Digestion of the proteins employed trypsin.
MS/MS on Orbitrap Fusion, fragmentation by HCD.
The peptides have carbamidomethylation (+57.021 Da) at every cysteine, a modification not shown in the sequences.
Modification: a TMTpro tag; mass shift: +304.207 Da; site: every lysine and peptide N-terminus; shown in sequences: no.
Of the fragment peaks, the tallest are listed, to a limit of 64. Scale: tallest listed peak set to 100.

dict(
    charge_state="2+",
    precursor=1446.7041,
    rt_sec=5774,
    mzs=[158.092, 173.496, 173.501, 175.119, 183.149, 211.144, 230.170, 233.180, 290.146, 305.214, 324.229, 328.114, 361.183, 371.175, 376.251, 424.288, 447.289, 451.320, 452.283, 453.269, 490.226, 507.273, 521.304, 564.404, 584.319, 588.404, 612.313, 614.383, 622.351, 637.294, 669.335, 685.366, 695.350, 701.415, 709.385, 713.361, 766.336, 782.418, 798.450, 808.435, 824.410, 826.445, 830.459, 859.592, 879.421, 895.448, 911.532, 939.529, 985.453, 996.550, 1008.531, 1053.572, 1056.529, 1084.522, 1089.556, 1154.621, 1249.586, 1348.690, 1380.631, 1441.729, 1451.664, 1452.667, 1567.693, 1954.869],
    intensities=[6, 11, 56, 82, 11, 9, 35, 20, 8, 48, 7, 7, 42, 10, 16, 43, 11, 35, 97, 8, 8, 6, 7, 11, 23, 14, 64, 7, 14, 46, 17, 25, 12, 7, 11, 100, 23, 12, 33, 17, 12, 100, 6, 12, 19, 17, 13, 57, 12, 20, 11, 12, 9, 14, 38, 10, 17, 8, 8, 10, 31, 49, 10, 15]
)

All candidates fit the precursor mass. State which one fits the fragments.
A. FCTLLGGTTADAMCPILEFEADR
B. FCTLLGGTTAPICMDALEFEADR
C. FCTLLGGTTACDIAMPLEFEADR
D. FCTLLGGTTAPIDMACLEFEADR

A. b and y ions matched in the spectrum: 20 for A, 15 for B, 15 for C and 15 for D.

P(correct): 99%
Assigned peaks:
* 158.092 = y1-17
* 175.119 = y1
* 183.149 = internal PI-28
* 211.144 = internal PI
* 290.146 = y2
* 305.214 = whole tag
* 324.229 = internal PIL
* 361.183 = y3
* 371.175 = internal CPI
* 424.288 = a1
* 452.283 = b1
* 453.269 = internal PILE
* 490.226 = y4
* 584.319 = a2
* 612.313 = b2
* 637.294 = y5
* 685.366 = a3
* 695.350 = b3-18
* 713.361 = b3
* 766.336 = y6
* 798.450 = a4
* 808.435 = b4-18
* 826.445 = b4
* 879.421 = y7
* 911.532 = a5
* 939.529 = b5
* 996.550 = b6
* 1053.572 = b7
* 1089.556 = y9
* 1154.621 = b8
* 1249.586 = y10
* 1380.631 = y11
* 1441.729 = b11
* 1451.664 = y12
* 1452.667 = y12 iso1